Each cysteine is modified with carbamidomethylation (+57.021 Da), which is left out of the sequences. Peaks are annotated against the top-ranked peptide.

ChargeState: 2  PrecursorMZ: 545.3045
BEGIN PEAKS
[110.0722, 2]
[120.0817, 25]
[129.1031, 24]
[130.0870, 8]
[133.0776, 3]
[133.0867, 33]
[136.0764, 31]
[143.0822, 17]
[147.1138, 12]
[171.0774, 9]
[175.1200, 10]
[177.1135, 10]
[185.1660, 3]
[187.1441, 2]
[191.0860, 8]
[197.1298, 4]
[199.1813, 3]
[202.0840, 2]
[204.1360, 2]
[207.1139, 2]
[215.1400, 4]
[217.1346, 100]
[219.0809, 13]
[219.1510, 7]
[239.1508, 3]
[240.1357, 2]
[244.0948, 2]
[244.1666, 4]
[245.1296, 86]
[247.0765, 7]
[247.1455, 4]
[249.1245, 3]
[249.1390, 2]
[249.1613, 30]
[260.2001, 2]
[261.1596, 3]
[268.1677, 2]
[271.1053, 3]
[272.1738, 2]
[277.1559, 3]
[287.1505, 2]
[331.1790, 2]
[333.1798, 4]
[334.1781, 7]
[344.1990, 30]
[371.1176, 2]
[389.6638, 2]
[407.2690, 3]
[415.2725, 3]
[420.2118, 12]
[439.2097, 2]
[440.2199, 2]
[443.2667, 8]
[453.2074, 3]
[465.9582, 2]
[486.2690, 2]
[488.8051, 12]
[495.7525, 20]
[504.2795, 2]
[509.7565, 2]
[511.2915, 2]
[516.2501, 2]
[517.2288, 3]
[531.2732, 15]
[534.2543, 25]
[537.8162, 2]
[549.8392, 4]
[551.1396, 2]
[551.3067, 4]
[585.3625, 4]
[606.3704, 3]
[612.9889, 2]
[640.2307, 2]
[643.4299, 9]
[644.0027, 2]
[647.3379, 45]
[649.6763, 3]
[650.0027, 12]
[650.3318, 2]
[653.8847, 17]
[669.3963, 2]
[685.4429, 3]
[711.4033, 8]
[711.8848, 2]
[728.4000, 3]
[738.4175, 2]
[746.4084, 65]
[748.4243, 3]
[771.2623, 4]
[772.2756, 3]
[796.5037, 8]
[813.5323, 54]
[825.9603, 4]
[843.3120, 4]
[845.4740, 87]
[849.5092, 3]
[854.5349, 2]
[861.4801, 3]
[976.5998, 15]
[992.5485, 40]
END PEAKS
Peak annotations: 147.1138 is y1 +K | 333.1798 is y3 +GE | 420.2118 is y4 +S | 534.2543 is y5 +N | 647.3379 is y6 +L | 746.4084 is y7 +V | 845.4740 is y8 +V | 992.5485 is y9 +F | 245.1296 is b2 +PF | 344.1990 is b3 +V | 443.2667 is b4 +V | 129.1031 is y1-H2O | 130.0870 is y1-NH3 | 517.2288 is y5-NH3 | 728.4000 is y7-H2O | 217.1346 is a2 | 415.2725 is a4 | 202.0840 is int. NS | 219.1510 is int. FV-CO | 247.1455 is int. FV | 120.0817 is Imm-F
Peptide: PFVVLNSGEK
Conf.: 99%
Elemental formula: C50H80N12O15
Calculated monoisotopic mass: 1088.5866 Da
Mass error: +7.2 ppm

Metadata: The origin of the sample is Homo sapiens. The fragmentation method was HCD.